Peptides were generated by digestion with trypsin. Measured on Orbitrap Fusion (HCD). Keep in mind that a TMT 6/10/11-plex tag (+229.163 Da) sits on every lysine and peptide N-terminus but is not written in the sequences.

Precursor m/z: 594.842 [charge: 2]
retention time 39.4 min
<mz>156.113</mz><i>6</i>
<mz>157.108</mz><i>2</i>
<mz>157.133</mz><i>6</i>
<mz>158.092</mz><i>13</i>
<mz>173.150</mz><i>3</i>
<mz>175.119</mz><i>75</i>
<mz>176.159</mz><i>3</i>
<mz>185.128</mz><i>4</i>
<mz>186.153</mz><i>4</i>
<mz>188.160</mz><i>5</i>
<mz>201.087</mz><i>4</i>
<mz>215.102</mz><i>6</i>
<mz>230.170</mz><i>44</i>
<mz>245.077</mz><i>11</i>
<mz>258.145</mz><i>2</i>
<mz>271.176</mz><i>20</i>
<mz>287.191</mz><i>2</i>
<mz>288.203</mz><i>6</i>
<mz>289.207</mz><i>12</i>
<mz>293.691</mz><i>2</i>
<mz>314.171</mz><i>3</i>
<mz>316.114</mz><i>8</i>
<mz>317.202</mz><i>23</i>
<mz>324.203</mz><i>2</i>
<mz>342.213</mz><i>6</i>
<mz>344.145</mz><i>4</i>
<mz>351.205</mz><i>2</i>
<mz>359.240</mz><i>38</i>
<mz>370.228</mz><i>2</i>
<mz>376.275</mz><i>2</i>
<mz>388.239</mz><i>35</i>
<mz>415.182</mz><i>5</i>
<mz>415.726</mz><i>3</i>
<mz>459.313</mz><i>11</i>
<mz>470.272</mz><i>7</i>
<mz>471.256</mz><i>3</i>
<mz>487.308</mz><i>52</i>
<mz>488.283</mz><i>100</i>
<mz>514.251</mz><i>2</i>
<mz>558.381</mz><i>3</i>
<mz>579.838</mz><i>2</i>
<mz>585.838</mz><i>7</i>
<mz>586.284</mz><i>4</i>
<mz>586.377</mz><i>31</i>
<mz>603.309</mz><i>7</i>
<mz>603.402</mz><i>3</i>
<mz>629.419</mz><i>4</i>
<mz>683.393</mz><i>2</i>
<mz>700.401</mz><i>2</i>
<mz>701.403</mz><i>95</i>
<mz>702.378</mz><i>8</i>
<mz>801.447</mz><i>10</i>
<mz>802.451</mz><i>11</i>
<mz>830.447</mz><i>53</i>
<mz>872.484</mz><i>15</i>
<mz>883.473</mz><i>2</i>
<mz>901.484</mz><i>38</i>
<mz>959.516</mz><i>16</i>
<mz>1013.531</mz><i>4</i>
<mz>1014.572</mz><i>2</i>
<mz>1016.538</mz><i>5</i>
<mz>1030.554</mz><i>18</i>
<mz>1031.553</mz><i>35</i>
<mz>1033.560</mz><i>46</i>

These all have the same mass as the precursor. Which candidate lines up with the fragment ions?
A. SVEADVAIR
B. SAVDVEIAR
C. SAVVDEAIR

C, i.e. SAVVDEAIR. Matches (b and y ions) = 8 for A, 12 for B and 16 for C.

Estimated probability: 99%
Fragment annotation:
488.28  y4
701.40  b5
175.12  y1
830.45  b6
487.31  b3
230.17  cleaved tag
901.48  b7
359.24  y3
388.24  b2
586.38  b4
317.20  b1
271.18  y2-NH3
872.48  y8
158.09  y1-NH3
289.21  a1
802.45  a6
245.08  int. DE
459.31  a3
801.45  y7
702.38  y6
316.11  int. DEA
603.31  y5
470.27  y4-H2O
585.84  p-H2O++
342.21  y3-NH3
288.20  y2
215.10  int. VD
157.13  int. AI-CO
415.18  int. VDEA
586.28  y5-NH3
201.09  int. EA
344.15  int. VDE
185.13  int. AI
471.26  y4-NH3
558.38  a4
314.17  int. VVD
370.23  b2-H2O
883.47  b7-H2O
1014.57  b8
157.11  y1-H2O
683.39  b5-H2O